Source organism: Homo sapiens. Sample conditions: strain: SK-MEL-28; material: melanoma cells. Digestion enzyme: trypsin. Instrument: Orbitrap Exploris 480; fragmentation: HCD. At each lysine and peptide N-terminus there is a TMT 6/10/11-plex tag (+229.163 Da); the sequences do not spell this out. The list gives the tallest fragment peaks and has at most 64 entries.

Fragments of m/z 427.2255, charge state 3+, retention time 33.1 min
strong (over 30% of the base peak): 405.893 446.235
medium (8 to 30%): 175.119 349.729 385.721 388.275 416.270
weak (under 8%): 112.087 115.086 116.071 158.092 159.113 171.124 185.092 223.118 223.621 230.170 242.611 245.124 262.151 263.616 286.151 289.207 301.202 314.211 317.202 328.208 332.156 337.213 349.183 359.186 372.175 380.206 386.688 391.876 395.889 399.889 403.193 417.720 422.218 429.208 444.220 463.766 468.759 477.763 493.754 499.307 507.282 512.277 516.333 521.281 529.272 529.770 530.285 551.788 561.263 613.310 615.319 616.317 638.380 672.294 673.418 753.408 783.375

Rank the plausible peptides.
SVM(+15.99)RDPSSR
Assignment confidence: 0.99
Not ruled out: n/a

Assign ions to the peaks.
imm(R-NH3) 112.087
y1-NH3 158.092
y1 175.119
y4++ 223.621
tag ion 230.170
y2-NH3 245.124
y2 262.151
a1 289.207
b1 317.202
y3-NH3 332.156
y3 349.183
y6++ 359.186
a2 388.275
precursor-CH4SO+++ 405.893
b2 416.270
b5++ 417.720
y4-NH3 429.208
y4 446.235
b3-CH4SO 499.307
y5 561.263

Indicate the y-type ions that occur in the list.
y1, y2, y3, y4, y5 and y6.

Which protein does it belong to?
DNA replication licensing factor MCM5 (MCM5, P33992), residues 417 to 425.

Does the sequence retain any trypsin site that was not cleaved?
Count: 1. Location: after R4.